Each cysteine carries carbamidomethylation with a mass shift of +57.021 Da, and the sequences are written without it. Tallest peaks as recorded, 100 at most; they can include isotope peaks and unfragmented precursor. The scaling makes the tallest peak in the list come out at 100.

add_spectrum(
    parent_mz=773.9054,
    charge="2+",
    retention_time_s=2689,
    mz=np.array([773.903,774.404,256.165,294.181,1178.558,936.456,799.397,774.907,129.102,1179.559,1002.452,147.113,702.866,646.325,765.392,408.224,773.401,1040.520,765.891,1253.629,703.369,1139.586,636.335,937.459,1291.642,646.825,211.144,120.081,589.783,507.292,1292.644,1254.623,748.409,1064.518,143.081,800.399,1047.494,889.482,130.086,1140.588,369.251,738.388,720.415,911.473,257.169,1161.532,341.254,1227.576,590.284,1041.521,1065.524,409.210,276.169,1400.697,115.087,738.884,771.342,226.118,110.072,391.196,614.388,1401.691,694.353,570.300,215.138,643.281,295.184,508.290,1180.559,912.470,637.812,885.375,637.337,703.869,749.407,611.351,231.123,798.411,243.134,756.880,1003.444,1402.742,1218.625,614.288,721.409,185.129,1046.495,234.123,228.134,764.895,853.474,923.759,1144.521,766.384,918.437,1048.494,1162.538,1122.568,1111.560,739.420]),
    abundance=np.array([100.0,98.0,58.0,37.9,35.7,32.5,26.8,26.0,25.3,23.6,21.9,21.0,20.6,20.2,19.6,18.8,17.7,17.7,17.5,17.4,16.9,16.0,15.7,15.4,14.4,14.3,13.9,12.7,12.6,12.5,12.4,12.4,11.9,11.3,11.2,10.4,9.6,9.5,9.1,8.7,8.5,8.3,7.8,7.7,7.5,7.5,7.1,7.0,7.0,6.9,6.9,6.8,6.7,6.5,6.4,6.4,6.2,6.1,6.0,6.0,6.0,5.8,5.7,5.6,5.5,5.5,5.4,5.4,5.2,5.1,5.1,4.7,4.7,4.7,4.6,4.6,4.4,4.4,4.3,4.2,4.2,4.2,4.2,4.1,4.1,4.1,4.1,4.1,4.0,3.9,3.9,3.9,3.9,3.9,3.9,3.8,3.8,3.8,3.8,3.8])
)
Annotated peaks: y1 +K = 147.113 | y2 +F = 294.181 | y3 +N = 408.224 | y4 +V = 507.292 | y5 +Q[Deamidated] = 636.335 | y6 +Y = 799.397 | y7 +H = 936.456 | y8 +Q = 1064.518 | y9 +N = 1178.558 | y9^2 = 589.783 | y10 +L = 1291.642 | y10^2 = 646.325 | y11^2 +L = 702.866 | y12^2 +A = 738.388 | b2 +AA = 143.081 | b3 +L = 256.165 | b4 +L = 369.251 | b6 +NQ = 611.351 | b7 +H = 748.409 | b8 +Y = 911.473 | b9 +Q[Deamidated] = 1040.520 | b10 +V = 1139.586 | b10^2 = 570.300 | b11 +N = 1253.629 | b12 +F = 1400.697 | y1-18 = 129.102 | y1-17 = 130.086 | y2-18 = 276.169 | y3-17 = 391.196 | y8-17 = 1047.494 | y9-17 = 1161.532 | y10-17^2 = 637.812 | y11-17^2 = 694.353 | b10-17 = 1122.568 | a2 = 115.087 | a4 = 341.254 | a7 = 720.415 | precursor-18^2 = 764.895 | precursor-17^2 = 765.392 | precursor^2 = 773.903 | int AL = 185.129 | int LN = 228.134 | H immonium = 110.072 | F immonium = 120.081 | b3 isotope = 257.169 | y2 isotope = 295.184 | y9^2 isotope = 590.284 | y5 isotope = 637.337 | y10^2 isotope = 646.825 | y11^2 isotope = 703.369 | y11^2 2nd isotope = 703.869 | y12^2 isotope = 738.884 | b7 isotope = 749.407 | precursor-17^2 isotope = 765.891 | precursor^2 isotope = 774.404 | precursor^2 2nd isotope = 774.907 | y6 isotope = 800.399 | b8 isotope = 912.470 | y7 isotope = 937.459 | b9 isotope = 1041.521 | y8-17 isotope = 1048.494 | y8 isotope = 1065.524 | b10 isotope = 1140.588 | y9-17 isotope = 1162.538 | y9 isotope = 1179.559 | y9 2nd isotope = 1180.559 | b11 isotope = 1254.623 | y10 isotope = 1292.644 | b12 isotope = 1401.691
Candidate: AALLNQHYQ[Deamidated]VNFK
ID confidence: very high, 99%
Next best: none close
Formula: C71H107N19O20
Monoisotopic mass: 1545.7940 Da
Cleavages seen: 12 of 12
Protein match: Bifunctional glutamate/proline--tRNA ligase (EPRS1, P07814)
Residues: 217-229
Taxon: Homo sapiens
Precursor neutral mass: 1545.796 Da
Order taken from the database: none

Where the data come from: The biological material was derived from Homo sapiens. The digesting enzyme was trypsin. Fragmentation | HCD.